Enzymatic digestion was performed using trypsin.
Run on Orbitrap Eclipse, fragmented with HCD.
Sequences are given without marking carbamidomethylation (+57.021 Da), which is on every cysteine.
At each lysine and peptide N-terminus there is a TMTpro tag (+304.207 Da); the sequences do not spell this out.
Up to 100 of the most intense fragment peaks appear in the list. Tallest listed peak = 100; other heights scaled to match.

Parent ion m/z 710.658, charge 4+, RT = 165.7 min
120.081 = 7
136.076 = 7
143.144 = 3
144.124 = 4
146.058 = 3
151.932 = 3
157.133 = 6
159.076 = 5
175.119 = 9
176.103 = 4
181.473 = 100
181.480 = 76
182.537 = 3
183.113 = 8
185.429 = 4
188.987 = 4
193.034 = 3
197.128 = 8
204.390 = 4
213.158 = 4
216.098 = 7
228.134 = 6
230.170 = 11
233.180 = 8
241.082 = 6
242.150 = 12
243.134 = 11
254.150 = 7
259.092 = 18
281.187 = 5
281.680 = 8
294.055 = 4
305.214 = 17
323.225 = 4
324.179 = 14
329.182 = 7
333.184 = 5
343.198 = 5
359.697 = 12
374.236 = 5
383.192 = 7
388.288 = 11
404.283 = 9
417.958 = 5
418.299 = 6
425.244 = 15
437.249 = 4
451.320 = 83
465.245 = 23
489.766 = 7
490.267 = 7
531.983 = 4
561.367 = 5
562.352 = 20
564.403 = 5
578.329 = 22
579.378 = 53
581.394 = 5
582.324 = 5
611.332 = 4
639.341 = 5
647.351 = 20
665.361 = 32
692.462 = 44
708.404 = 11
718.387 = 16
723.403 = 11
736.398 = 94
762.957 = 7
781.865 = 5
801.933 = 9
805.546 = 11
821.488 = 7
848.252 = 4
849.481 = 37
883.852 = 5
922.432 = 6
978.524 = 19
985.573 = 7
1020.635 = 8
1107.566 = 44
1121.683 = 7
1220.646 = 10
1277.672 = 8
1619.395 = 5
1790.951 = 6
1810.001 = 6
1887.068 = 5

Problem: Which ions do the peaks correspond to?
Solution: y1 at 451.320, y2 at 579.378, y3 at 692.462, y4 at 805.546, y6 at 1020.635, y7 at 1121.683, b1 at 465.245, b2 at 578.329, b3 at 665.361, b4 at 736.398, b5 at 849.481, b6 at 978.524, b7 at 1107.566, b8 at 1220.646, b9 at 1277.672, y2-H2O at 561.367, y2-NH3 at 562.352, y2-NH3 2+ at 281.680, b3-H2O at 647.351, b4-H2O at 718.387, a1 at 437.249, a4 at 708.404, a5 at 821.488, int. SA at 159.076, int. SQ at 216.098, int. QV at 228.134, int. EE-H2O at 241.082, int. LQ at 242.150, int. LE at 243.134, int. EE at 259.092, int. QVT at 329.182, int. TLQ at 343.198, tag ion at 305.214

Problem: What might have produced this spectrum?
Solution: CLSALEELGTLQVTSQILQK [99%]

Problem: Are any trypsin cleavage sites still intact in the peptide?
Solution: No missed cleavages.

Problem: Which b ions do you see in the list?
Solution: b1, b2, b3, b4, b5, b6, b7, b8 and b9.

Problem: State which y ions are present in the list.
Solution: y1, y2, y3, y4, y6 and y7.

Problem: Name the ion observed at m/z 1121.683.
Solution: The annotation at m/z 1121.683 is y7, which stands for the last 7 residues (TSQILQK), charge 1+.